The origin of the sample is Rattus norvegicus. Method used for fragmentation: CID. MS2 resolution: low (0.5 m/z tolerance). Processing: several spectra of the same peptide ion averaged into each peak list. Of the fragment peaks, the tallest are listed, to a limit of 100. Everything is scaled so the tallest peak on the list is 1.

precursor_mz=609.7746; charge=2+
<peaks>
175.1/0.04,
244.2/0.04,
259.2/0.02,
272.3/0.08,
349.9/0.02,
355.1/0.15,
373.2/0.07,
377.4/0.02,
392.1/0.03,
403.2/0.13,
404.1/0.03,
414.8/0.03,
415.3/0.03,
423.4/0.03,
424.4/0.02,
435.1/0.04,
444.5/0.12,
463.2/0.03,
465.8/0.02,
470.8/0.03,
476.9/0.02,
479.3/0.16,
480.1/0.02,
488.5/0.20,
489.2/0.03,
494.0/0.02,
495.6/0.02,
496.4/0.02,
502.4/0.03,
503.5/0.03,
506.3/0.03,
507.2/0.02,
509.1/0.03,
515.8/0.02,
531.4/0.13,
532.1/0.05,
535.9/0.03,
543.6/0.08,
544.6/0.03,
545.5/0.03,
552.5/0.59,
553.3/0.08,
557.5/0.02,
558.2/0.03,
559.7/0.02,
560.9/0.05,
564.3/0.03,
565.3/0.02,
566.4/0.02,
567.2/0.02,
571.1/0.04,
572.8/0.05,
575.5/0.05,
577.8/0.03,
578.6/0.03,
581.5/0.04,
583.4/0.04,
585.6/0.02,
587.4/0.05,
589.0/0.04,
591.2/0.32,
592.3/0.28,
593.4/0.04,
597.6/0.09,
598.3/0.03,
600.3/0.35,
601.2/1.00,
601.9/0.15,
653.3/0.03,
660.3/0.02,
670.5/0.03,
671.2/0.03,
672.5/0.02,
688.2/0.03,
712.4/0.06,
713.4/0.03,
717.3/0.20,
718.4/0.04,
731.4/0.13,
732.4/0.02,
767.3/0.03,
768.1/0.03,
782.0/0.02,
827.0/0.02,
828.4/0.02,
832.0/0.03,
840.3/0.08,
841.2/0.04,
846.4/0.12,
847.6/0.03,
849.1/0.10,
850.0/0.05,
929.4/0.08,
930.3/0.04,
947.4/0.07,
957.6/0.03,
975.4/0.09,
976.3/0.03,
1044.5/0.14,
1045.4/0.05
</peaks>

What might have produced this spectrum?
NEEEGEKMPR [99%]

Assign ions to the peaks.
175.1 (y1 +R) | 272.3 (y2 +P) | 403.2 (y3 +M) | 531.4 (y4 +K) | 717.3 (y6 +GE) | 846.4 (y7 +E) | 975.4 (y8 +E) | 488.5 (y8²⁺) | 552.5 (y9²⁺ +E) | 244.2 (b2 +NE) | 373.2 (b3 +E) | 688.2 (b6 +EGE) | 947.4 (b8 +KM) | 1044.5 (b9 +P) | 828.4 (y7-H2O) | 479.3 (y8-H2O²⁺) | 355.1 (b3-H2O) | 671.2 (b6-NH3) | 929.4 (b8-H2O) | 601.2 (precursor-H2O²⁺) | 404.1 (y3 iso1) | 718.4 (y6 iso1) | 847.6 (y7 iso1) | 976.3 (y8 iso1) | 1045.4 (b9 iso1)

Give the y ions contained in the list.
y1, y2, y3, y4, y6, y7, y8 and y9.

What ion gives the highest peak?
m/z 601.2 is identified as precursor-H2O²⁺, representing the whole peptide after loss of water.

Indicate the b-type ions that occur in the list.
b2, b3, b6, b8 and b9.

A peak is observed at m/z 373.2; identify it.
mz=373.2; ion=b3; description=the first 3 residues (NEE), charge 1+